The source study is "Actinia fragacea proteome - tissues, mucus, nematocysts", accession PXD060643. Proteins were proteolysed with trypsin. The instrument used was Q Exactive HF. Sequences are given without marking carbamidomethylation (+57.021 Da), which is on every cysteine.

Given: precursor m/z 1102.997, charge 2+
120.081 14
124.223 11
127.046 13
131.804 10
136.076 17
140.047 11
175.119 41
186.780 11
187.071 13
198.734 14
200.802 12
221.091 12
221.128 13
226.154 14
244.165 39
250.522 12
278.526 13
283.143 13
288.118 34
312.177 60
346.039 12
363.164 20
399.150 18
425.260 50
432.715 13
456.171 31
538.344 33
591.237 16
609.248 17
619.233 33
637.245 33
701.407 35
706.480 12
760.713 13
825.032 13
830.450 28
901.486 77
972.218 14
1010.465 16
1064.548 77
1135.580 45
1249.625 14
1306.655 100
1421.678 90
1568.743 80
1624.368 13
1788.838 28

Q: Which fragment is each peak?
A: imm. F (120.081), imm. Y (136.076), y1 (175.119), b2 (187.071), internal GY (221.091), b3 (288.118), y2 (312.177), b4-H2O (399.150), y3 (425.260), b5-H2O (456.171), y4 (538.344), a6 (609.248), b6-H2O (619.233), b6 (637.245), y5 (701.407), y6 (830.450), y7 (901.486), y8 (1064.548), y9 (1135.580), y10 (1249.625), y11 (1306.655), y12 (1421.678), y13 (1568.743), y15 (1788.838)

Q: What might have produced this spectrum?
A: ADTEGYFDGNAYAEYLLHR
Assignment confidence: 99%

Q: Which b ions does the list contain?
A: b2, b3 and b6.